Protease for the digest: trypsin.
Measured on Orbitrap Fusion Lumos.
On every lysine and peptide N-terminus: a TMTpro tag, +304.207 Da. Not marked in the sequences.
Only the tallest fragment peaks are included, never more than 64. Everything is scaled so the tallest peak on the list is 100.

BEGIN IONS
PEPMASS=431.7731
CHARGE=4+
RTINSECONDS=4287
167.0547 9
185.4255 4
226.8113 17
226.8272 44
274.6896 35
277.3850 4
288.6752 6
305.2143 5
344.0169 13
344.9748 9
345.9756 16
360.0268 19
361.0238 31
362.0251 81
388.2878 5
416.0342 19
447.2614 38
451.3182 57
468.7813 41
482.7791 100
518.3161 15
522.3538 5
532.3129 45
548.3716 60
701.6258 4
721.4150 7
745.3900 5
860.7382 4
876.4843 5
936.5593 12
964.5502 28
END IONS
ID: RDFVAAVLPK (confident, 99%)
PTMs: only the fixed ones
Calculated monoisotopic mass: 1723.0642 Da
Error: -0.5 ppm
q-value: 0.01
Marked peaks: 274.6896 (y(2)(2+)) | 288.6752 (b(2)(2+)) | 305.2143 (intact tag) | 447.2614 (b(5)(2+)) | 451.3182 (y(1)) | 482.7791 (b(6)(2+)) | 532.3129 (b(7)(2+)) | 548.3716 (y(2)) | 876.4843 (b(5)-NH3) | 936.5593 (a(6)) | 964.5502 (b(6))